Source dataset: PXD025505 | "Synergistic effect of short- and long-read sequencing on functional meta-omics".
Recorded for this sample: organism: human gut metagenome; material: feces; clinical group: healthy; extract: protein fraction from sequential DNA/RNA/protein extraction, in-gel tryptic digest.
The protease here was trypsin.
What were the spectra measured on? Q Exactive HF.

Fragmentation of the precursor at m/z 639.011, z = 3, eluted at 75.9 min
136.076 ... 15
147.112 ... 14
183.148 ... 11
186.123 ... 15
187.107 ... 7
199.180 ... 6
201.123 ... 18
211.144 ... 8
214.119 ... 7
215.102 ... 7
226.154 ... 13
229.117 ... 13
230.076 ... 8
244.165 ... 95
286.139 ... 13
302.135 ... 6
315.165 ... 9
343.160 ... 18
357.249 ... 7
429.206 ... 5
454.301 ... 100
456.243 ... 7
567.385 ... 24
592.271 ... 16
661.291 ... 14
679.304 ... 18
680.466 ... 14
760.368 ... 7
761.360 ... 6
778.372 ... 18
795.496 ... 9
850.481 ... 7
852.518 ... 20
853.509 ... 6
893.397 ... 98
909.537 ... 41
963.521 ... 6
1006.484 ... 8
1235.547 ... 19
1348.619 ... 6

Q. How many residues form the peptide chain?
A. Length: 18 residues.

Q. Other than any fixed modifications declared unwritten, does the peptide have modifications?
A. No modifications to list.

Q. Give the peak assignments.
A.
y1 147.11
y2 244.17
y3 357.25
y4 454.30
y5 567.39
y6 680.47
y7 795.50
y8 852.52
y9 909.54
b2 186.12
b4 429.21
b5 592.27
b6 679.30
b7 778.37
b8 893.40
b9 1006.48
b12 1235.55
y2-H2O 226.15
b6-H2O 661.29
internal IP-CO 183.15
internal SV 187.11
internal DL-CO 201.12
internal IP 211.14
internal VD 215.10
internal DL 229.12
internal GGD 230.08
internal DLG 286.14
internal SVD 302.14
internal DLGG 343.16
immonium Y 136.08

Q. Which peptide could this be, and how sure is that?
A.
1. KGDQYSVDLGGDLIPLPK [99%]